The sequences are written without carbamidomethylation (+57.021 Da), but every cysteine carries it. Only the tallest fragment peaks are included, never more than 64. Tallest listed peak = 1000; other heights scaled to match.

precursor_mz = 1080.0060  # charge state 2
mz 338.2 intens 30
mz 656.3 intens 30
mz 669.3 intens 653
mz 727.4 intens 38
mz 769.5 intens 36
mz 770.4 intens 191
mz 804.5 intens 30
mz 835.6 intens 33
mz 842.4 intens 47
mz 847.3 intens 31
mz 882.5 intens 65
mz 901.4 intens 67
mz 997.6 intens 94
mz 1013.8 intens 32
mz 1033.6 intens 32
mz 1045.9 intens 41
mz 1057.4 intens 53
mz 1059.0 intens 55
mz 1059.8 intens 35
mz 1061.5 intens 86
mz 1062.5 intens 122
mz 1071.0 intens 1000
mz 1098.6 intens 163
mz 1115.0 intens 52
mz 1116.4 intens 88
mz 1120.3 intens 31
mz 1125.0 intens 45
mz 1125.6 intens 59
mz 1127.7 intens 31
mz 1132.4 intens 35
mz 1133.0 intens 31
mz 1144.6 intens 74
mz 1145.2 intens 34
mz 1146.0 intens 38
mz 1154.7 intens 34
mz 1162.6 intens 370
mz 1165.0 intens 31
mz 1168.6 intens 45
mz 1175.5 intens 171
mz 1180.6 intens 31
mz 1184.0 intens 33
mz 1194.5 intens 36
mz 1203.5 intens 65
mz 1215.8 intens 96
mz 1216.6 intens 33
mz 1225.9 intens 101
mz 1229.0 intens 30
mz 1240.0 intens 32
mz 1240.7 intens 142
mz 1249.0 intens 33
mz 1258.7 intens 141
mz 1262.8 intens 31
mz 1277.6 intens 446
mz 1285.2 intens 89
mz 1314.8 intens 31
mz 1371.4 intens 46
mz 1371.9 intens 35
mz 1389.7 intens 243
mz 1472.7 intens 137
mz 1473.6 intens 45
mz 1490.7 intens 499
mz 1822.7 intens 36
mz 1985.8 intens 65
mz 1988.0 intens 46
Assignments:
338.2  y2+
669.3  y5+
770.4  y6+
901.4  y7+
1061.5  y8+
1162.6  y9+
1277.6  y10+
656.3  b7+
769.5  b8+
882.5  b9+
997.6  b10+
1098.6  b11+
1258.7  b12+
1389.7  b13+
1490.7  b14+
1144.6  y9-H2O+
1240.7  b12-H2O+
1472.7  b14-H2O+
1071.0  p-H2O++
1473.6  b14-H2O+ isotope
Peptide candidates:
#1 AIEAGVDIIDTCMTPYAYR (confidence 0.99)
Molecular formula: C94H147N23O31S2
Precursor error: -4.6 ppm
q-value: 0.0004
From protein: Carboxylase region-containing protein (dsmv_1683, S7TYD3)
Measured neutral mass: 2157.997 Da
Order not shown by the fragments: A1-D7, P15-A17, Y18-R19

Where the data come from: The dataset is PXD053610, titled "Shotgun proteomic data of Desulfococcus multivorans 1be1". Taxonomy: Desulfococcus multivorans DSM 2059. Sample details: strain: 1be1 (DSM 2059); material: cells; extract: whole-cell lysate, tryptic digest (soluble proteins, shotgun). Enzyme used for proteolysis: trypsin. Analysis was carried out on Bruker Daltonics amaZon series. MS2 resolution: low (0.5 m/z tolerance).